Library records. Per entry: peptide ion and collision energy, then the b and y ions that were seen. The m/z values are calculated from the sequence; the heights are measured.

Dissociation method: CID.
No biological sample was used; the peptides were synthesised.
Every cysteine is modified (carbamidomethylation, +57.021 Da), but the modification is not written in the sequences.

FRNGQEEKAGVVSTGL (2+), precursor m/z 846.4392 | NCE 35
290.171 0.02 y3
304.177 0.03 b2
377.203 0.06 y4
416.250 0.02 y9(2+)
418.220 0.02 b3
475.241 0.03 b4
476.271 0.05 y5
495.244 0.02 b8(2+)
530.762 0.04 b9(2+)
545.293 0.03 y11(2+)
559.273 0.07 b10(2+)
575.340 0.08 y6
603.300 0.17 b5
608.807 0.19 b11(2+)
609.322 0.19 y12(2+)
632.361 0.09 y7
658.341 0.30 b12(2+)
694.854 0.03 y14(2+)
701.857 0.12 b13(2+)
703.398 0.12 y8
732.342 0.34 b6
752.381 0.20 b14(2+)
772.905 0.27 y15(2+)
780.892 1.00 b15(2+)
831.493 0.16 y9
861.385 0.37 b7
960.536 0.12 y10
989.480 0.37 b8
1060.517 0.23 b9
1089.579 0.03 y11
1117.538 0.07 b10
1216.607 0.30 b11
1217.637 0.16 y12
1274.659 0.03 y13
1315.675 0.13 b12
1388.702 0.03 y14
1402.707 0.01 b13

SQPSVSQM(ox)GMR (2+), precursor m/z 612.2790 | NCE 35
175.119 0.01 y1
216.098 0.05 b2
306.159 0.01 y2
313.151 0.01 b3
319.641 0.01 y5(2+)
363.157 0.01 y6(2+)
363.181 0.01 y3
400.183 0.01 b4
456.207 0.01 y8(2+)
499.251 0.02 b5
504.734 1.00 y9(2+)
510.216 0.01 y4
568.763 0.01 y10(2+)
586.283 0.02 b6
638.275 0.01 y5
714.342 0.01 b7
725.307 0.07 y6
824.375 0.02 y7
861.377 0.01 b8
911.407 0.01 y8
918.399 0.01 b9
1008.460 0.29 y9
1049.439 0.01 b10
1136.519 0.01 y10

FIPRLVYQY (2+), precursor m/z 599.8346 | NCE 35
182.081 0.03 y1
261.160 0.26 b2
310.140 0.07 y2
314.202 0.01 b5(2+)
358.213 0.01 b3
445.268 0.01 b7(2+)
469.758 0.86 y7(2+)
473.203 0.31 y3
509.298 0.41 b8(2+)
514.314 0.03 b4
526.300 0.01 y8(2+)
572.271 0.03 y4
627.398 0.04 b5
685.356 0.02 y5
726.466 0.47 b6
841.457 0.01 y6
889.529 0.19 b7
938.509 1.00 y7
1017.588 0.11 b8
1051.594 0.01 y8

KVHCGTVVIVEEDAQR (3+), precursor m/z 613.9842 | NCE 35
175.119 0.03 y1
228.171 0.01 b2
245.124 0.07 y4(2+)
263.134 0.02 b4(2+)
291.644 0.02 b5(2+)
303.178 0.13 y2
309.646 0.01 y5(2+)
342.168 0.04 b6(2+)
365.230 0.05 b3
374.167 0.19 y6(2+)
374.215 0.19 y3
391.703 0.08 b7(2+)
423.701 0.14 y7(2+)
441.237 0.44 b8(2+)
480.243 0.20 y8(2+)
489.242 0.24 y4
497.779 1.00 b9(2+)
525.260 0.08 b4
547.313 0.95 b10(2+)
579.312 0.12 y10(2+)
582.282 0.18 b5
618.284 0.11 y5
629.836 0.05 y11(2+)
658.346 0.02 y12(2+)
676.356 0.41 b12(2+)
683.329 0.03 b6
733.869 0.27 b13(2+)
738.362 0.07 y13(2+)
747.327 0.81 y6
769.388 0.33 b14(2+)
782.398 0.12 b7
806.891 0.06 y14(2+)
833.417 0.40 b15(2+)
846.395 0.53 y7
881.466 0.22 b8
959.479 0.13 y8
994.550 0.16 b9
1058.548 0.05 y9
1093.619 0.02 b10
1157.616 0.01 y10
1222.661 0.01 b11

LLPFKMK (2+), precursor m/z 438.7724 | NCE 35
147.113 0.01 y1
227.175 0.25 b2
278.153 0.01 y2
324.228 0.01 b3
325.688 0.77 y5(2+)
382.230 0.03 y6(2+)
406.248 0.01 y3
471.297 0.01 b4
553.317 0.01 y4
599.392 0.01 b5
650.369 1.00 y5
730.432 0.01 b6
763.453 0.01 y6

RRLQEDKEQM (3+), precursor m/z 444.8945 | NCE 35
150.058 0.05 y1
157.108 0.01 b2(2+)
268.131 0.01 y4(2+)
278.117 0.05 y2
313.210 0.02 b2
325.644 0.02 y5(2+)
342.201 0.06 b5(2+)
399.714 1.00 b6(2+)
426.294 0.04 b3
454.195 0.01 y7(2+)
463.762 0.26 b7(2+)
510.737 0.06 y8(2+)
528.283 0.22 b8(2+)
535.254 0.03 y4
554.352 0.01 b4
588.788 0.01 y9(2+)
592.313 0.16 b9(2+)
650.281 0.02 y5
683.395 0.01 b5
779.324 0.01 y6
798.422 0.04 b6
907.383 0.01 y7
926.517 0.01 b7
1020.467 0.01 y8

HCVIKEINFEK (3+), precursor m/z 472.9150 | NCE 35
147.113 0.08 y1
149.552 0.01 b2(2+)
199.086 0.01 b3(2+)
212.116 0.01 y3(2+)
255.628 0.01 b4(2+)
276.155 0.06 y2
298.097 0.26 b2
319.676 0.01 b5(2+)
325.679 0.01 y5(2+)
384.197 0.29 b6(2+)
390.200 0.01 y6(2+)
397.165 0.29 b3
423.224 0.13 y3
440.739 0.17 b7(2+)
454.248 0.39 y7(2+)
497.761 0.03 b8(2+)
510.249 0.86 b4
537.267 0.34 y4
560.324 0.17 y9(2+)
571.295 0.10 b9(2+)
635.816 0.23 b10(2+)
638.344 0.19 b5
640.339 1.00 y10(2+)
650.351 0.48 y5
767.387 0.04 b6
779.393 0.57 y6
880.471 0.03 b7
907.488 0.14 y7
994.514 0.01 b8
1020.572 0.03 y8
1141.582 0.01 b9

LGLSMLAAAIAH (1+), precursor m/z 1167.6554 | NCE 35
340.198 0.01 y3
371.229 0.01 b4
411.235 0.06 y4
482.272 0.08 y5
502.269 0.01 b5
553.309 0.09 y6
615.353 0.04 b6
666.393 0.05 y7
686.391 0.08 b7
757.428 0.27 b8
797.434 0.05 y8
828.465 1.00 b9
884.466 0.08 y9
941.549 0.59 b10
997.550 0.02 y10
1012.586 0.50 b11
1054.571 0.01 y11

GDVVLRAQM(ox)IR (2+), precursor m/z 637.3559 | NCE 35
272.124 0.02 b3
288.203 0.01 y2
317.671 0.01 y5(2+)
356.211 0.01 b7(2+)
371.193 0.02 b4
395.721 0.01 y6(2+)
420.240 0.01 b8(2+)
435.238 0.01 y3
452.263 0.01 y7(2+)
484.277 0.01 b5
493.758 0.01 b9(2+)
550.300 0.01 b10(2+)
551.332 1.00 y9(2+)
563.297 0.03 y4
608.845 0.01 y10(2+)
640.378 0.01 b6
711.415 0.01 b7
790.435 0.01 y6
839.473 0.02 b8
903.519 0.01 y7
986.509 0.02 b9
1002.588 0.01 y8
1099.593 0.03 b10
1101.656 0.01 y9

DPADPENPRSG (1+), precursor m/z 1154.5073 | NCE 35
399.151 0.01 b4
416.225 0.02 y4
496.204 0.01 b5
530.268 0.05 y5
625.246 0.01 b6
659.311 0.01 y6
739.289 0.02 b7
756.363 0.92 y7
836.342 0.01 b8
871.390 0.01 y8
942.428 0.02 y9
992.443 0.01 b9
1039.480 1.00 y10
1079.475 0.01 b10